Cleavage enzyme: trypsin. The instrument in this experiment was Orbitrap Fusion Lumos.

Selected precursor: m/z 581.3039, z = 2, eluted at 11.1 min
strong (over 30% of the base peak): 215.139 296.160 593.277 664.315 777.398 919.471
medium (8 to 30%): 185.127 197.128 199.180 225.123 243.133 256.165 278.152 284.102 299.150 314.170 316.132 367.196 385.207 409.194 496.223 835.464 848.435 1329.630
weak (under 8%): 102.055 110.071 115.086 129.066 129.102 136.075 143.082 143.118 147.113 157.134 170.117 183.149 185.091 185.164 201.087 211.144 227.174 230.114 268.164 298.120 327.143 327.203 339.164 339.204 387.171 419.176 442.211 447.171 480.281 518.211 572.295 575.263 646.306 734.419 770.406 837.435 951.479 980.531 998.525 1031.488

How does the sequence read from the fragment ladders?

In neutral form, the 2+ precursor at m/z 581.3039 has a mass of 1160.593 Da.

y-ion series, C-terminus onward, starting at 19.018 (water plus a proton):
y1 147.113: +128.095 = K
y2 278.152: +131.039 = M
y3 409.194: +131.042 = M
y4 496.223: +87.029 = S
y5 593.277: +97.054 = P
y6 664.315: +71.038 = A
y7 777.398: +113.083 = L/I
y8 848.435: +71.037 = A
y9 919.471: +71.036 = A
Subtracting the last y ion from MH+: 242.13 = maybe E + L/I, or K + N; order not shown

b ions, from the N-terminus, starting at a proton (1.007):
b2 243.133: +242.126 = maybe E + L/I, or K + N; order not shown
b3 314.170: +71.037 = A
b4 385.207: +71.037 = A

Sequence with mass gaps: {242.126}AALAPSMMK. L = Leu or Ile.

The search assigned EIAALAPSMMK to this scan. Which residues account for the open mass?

Gap 242.126 -> EI (242.127)
The whole peptide comes to 1160.593 Da, against 1160.593 measured.

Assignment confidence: 99%
Peak labels:
| m/z | ion |
|---|---|
| 147.113 | y1 |
| 278.152 | y2 |
| 409.194 | y3 |
| 496.223 | y4 |
| 593.277 | y5 |
| 664.315 | y6 |
| 777.398 | y7 |
| 848.435 | y8 |
| 919.471 | y9 |
| 243.133 | b2 |
| 314.170 | b3 |
| 385.207 | b4 |
| 129.102 | y1-H2O |
| 575.263 | y5-H2O |
| 646.306 | y6-H2O |
| 225.123 | b2-H2O |
| 296.160 | b3-H2O |
| 367.196 | b4-H2O |
| 480.281 | b5-H2O |
| 102.055 | a1 |
| 215.139 | a2 |
| 572.295 | precursor-H2O++ |
| 115.086 | int(AA-CO) |
| 143.082 | int(AA) |
| 157.134 | int(IA-CO) |
| 185.091 | int(PS) |
| 185.127 | int(IA) |
| 256.165 | int(IAA) |
| 298.120 | int(PSM-H2O) |
| 316.132 | int(PSM) |
| 327.203 | int(AALA) |
| 387.171 | int(APSM) |
| 447.171 | int(PSMM) |